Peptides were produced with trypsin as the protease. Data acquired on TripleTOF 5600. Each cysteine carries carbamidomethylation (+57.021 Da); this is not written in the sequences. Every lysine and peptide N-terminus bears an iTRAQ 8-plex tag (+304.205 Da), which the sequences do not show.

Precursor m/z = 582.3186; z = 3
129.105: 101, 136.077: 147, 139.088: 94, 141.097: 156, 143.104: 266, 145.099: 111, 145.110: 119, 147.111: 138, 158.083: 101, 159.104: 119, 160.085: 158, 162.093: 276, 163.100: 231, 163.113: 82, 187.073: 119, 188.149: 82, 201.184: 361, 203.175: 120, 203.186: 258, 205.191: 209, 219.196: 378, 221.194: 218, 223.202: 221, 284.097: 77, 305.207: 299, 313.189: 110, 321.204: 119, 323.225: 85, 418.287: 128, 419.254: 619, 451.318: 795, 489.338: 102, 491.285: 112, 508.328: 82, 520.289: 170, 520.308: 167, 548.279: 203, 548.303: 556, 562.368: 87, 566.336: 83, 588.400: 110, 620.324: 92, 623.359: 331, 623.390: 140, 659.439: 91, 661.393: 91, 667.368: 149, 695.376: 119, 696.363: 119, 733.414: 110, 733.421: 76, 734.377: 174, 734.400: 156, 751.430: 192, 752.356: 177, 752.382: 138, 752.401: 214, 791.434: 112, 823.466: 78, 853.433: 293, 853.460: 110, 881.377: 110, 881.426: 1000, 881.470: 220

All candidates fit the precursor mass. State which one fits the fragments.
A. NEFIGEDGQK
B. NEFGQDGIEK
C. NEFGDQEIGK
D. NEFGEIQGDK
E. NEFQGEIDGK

Option D. How many b and y ions does each candidate match? 5 for A, 5 for B, 5 for C, 9 for D and 5 for E.

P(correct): 0.90
What each peak is:
419.254  b1
451.318  y1
520.308  a2
548.303  b2
566.336  y2
623.359  y3
667.368  a3
695.376  b3
733.414  y4-H2O
734.377  b4-H2O
734.400  y4-NH3
751.430  y4
752.382  b4
853.433  a5
881.426  b5